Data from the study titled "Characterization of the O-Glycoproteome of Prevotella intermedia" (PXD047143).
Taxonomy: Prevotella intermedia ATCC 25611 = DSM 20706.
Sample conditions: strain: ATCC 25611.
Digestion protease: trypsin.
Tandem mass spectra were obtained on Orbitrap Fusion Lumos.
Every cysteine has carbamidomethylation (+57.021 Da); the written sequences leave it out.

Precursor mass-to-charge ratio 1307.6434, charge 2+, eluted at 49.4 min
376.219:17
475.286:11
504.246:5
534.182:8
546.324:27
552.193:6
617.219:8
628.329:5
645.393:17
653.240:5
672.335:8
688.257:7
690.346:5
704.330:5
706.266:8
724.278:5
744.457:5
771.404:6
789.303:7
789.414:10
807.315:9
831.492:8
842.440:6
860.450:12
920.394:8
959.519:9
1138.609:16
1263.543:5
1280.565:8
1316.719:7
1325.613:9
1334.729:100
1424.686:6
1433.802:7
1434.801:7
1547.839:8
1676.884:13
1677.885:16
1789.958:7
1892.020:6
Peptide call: TDN[Deamidated]GYTATIENVPVGSYSVVAVGTAK [0.90]
PTMs: deamidation on N3
Chemical formula: C114H180N28O42
Monoisotopic mass: 2613.2810 Da
Mass error: -3.3 ppm
Bonds covered: 15 of 25
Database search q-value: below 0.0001
Neutral mass: 2613.272 Da
Residues whose order the peaks leave open: T1-Y5, P13-V14, G15-Y17, G23-K26
Peak annotations: y(4) (376.22) | y(5) (475.29) | int PVGSY (504.25) | b(5)-H2O (534.18) | y(6) (546.32) | b(5) (552.19) | y(7) (645.39) | b(6) (653.24) | b(7)-H2O (706.27) | b(7) (724.28) | y(8) (744.46) | b(8)-H2O (807.32) | y(9) (831.49) | b(9)-H2O (920.39) | y(12) (1138.61) | b(12)-NH3 (1263.54) | b(12) (1280.57) | y(14)-H2O (1316.72) | y(14) (1334.73) | y(15) (1433.80) | y(15) iso1 (1434.80) | y(16) (1547.84) | y(17) (1676.88) | y(17) iso1 (1677.89) | y(18) (1789.96)